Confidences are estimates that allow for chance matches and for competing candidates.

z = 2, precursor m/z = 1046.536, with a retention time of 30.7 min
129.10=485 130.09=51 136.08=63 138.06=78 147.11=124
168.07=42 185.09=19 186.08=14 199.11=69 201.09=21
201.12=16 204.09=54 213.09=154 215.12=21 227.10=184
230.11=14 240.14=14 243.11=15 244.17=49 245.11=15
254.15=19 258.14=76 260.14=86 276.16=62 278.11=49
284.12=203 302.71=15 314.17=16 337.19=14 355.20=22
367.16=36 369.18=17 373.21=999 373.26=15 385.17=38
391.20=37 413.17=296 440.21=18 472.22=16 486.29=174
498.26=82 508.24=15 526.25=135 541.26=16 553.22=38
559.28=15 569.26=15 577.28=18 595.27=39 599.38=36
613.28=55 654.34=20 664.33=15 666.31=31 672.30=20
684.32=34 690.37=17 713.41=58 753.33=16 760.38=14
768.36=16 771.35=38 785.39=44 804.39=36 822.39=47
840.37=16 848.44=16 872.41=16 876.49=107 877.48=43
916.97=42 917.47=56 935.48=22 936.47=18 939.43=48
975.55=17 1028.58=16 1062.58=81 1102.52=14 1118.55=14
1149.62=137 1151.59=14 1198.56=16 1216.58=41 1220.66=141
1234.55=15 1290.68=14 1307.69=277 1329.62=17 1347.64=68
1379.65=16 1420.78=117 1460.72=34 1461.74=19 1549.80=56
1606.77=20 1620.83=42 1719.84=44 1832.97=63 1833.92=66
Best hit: MKPDAELSASSVYNLLPEK
Confidence in the match: 99%
From protein: Alpha-2-macroglobulin (A2M, P01023)
Protein positions: 607-625
Taxon: Homo sapiens
Measured neutral mass: 2091.057 Da
Fragment assignments: [(373.21, "y(3)"), (129.10, "y(1)-H2O"), (413.17, "internal-PDAE"), (1307.69, "y(12)"), (284.12, "internal-PDA"), (227.10, "internal-PE"), (486.29, "y(4)"), (213.09, "internal-PD"), (1220.66, "y(11)"), (1149.62, "y(10)"), (526.25, "internal-PDAEL"), (147.11, "y(1)"), (1420.78, "y(13)"), (876.49, "y(7)"), (260.14, "b(2)"), (1062.58, "y(9)"), (258.14, "y(2)-H2O"), (199.11, "internal-PE-CO"), (136.08, "imm. Y"), (276.16, "y(2)"), (713.41, "y(6)"), (1549.80, "y(14)"), (917.47, "y(17) 2+ isotope"), (613.28, "internal-PDAELS"), (130.09, "y(1)-NH3"), (278.11, "internal-YN"), (785.39, "b(7)"), (1719.84, "b(16)"), (916.97, "y(17) 2+"), (1620.83, "y(15)"), (1216.58, "b(12)"), (391.20, "internal-YNL"), (599.38, "y(5)"), (355.20, "y(3)-H2O"), (201.09, "internal-AE"), (654.34, "y(12) 2+"), (672.30, "b(6)"), (1606.77, "b(15)"), (185.09, "internal-PD-CO"), (975.55, "y(8)"), (1379.65, "b(13)"), (1198.56, "b(12)-H2O"), (314.17, "internal-AEL"), (201.12, "internal-LS"), (472.22, "b(4)"), (768.36, "b(7)-NH3"), (872.41, "b(8)"), (243.11, "b(2)-NH3"), (1290.68, "y(12)-NH3")]

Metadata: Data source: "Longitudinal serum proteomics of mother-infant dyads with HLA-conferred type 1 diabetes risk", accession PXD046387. Species of origin: Homo sapiens. The proteins were cleaved with trypsin. Instrument and fragmentation method: Q Exactive HF, HCD.